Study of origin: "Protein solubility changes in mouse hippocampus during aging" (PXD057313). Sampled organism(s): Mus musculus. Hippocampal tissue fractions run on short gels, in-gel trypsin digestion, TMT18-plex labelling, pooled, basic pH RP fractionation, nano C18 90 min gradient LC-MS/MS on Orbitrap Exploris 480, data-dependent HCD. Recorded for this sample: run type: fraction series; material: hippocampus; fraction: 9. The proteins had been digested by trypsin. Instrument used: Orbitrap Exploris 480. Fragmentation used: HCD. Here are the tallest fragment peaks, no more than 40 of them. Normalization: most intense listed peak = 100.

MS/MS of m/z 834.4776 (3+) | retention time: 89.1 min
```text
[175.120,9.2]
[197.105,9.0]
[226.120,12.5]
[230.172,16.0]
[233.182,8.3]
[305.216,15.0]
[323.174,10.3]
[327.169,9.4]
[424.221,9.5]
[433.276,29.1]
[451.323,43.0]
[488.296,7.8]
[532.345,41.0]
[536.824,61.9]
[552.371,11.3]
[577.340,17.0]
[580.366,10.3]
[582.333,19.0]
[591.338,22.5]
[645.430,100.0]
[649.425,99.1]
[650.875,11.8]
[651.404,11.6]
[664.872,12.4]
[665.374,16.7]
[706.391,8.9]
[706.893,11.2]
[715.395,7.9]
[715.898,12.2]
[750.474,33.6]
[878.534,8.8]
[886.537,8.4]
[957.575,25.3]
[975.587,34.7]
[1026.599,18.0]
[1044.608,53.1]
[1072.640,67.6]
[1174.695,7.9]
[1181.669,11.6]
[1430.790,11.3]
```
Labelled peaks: 451.32 (y1), 552.37 (y2), 649.43 (y3), 750.47 (y4), 878.53 (y5), 975.59 (y6), 488.30 (y6^2), 1072.64 (y7), 536.82 (y7^2), 433.28 (b1), 532.35 (b2), 645.43 (b3), 886.54 (b6), 957.58 (b7), 1044.61 (b8), 1181.67 (b9), 591.34 (b9^2), 664.87 (b10^2), 715.40 (b11^2), 1026.60 (b8-H2O), 582.33 (b9-H2O^2), 706.39 (b11-H2O^2), 226.12 (internal PQ), 323.17 (internal PPQ), 327.17 (internal PQT), 424.22 (internal TPPQ), 305.22 (whole tag), 665.37 (b10^2 isotope), 706.89 (b11-H2O^2 isotope), 715.90 (b11^2 isotope)
Match: [TMTpro]-QVLPSGASHFTPPQTPTK[TMTpro]
Confidence in the match: 99%
Molecular formula: C101[13C]14H183N25[15N]4O32
Monoisotopic mass: 2500.3935 Da
Protein's organism: Mus musculus
Precursor neutral mass: 2500.411 Da
Residues the ladder does not order: P4-G6